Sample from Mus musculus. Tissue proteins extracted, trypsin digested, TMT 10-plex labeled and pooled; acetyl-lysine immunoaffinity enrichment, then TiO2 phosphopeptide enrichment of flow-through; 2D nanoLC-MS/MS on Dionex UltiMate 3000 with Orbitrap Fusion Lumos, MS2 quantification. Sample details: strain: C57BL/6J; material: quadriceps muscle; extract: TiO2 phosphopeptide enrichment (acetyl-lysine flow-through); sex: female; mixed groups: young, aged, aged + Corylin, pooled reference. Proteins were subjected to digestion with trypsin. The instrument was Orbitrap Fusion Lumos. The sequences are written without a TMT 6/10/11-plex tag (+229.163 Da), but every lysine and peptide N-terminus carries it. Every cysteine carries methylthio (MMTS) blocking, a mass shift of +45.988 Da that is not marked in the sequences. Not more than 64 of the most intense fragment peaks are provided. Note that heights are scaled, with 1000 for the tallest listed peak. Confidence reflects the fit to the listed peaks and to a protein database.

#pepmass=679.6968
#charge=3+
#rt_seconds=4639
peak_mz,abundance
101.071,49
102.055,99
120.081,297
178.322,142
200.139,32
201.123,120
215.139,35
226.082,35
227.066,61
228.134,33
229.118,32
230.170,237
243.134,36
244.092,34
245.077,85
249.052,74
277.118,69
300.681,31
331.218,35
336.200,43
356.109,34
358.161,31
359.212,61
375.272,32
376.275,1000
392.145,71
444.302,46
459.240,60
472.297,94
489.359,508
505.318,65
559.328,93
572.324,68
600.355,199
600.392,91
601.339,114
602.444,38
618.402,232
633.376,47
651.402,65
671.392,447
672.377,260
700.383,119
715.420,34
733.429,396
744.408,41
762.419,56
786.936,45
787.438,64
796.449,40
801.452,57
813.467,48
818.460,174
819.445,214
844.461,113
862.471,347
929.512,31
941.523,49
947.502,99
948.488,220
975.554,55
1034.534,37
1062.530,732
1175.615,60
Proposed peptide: ELQAFEN(deam)IEDEIK (very likely, 95%)
Chemical formula: C85[13C]8H147N17[15N]2O31; Matched intensity: 72%; Cleavages seen: 12 of 12; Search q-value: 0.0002; Observed mass: 2036.069 Da
Peak assignments:
m/z 376.275: y1
m/z 489.359: y2
m/z 618.402: y3
m/z 733.429: y4
m/z 862.471: y5
m/z 975.554: y6
m/z 359.212: b1
m/z 472.297: b2
m/z 600.355: b3
m/z 671.392: b4
m/z 818.460: b5
m/z 947.502: b6
m/z 1062.530: b7
m/z 1175.615: b8
m/z 600.392: y3-18
m/z 715.420: y4-18
m/z 844.461: y5-18
m/z 331.218: a1
m/z 444.302: a2
m/z 1034.534: a7
m/z 201.123: int. N(deam)I-28
m/z 215.139: int. IE-28
m/z 227.066: int. EN(deam)-18
m/z 229.118: int. N(deam)I
m/z 243.134: int. IE
m/z 245.077: int. EN(deam)
m/z 277.118: int. FE
m/z 358.161: int. EN(deam)I
m/z 392.145: int. FEN(deam)
m/z 101.071: imm(Q)
m/z 102.055: imm(E)
m/z 120.081: imm(F)
m/z 230.170: tag ion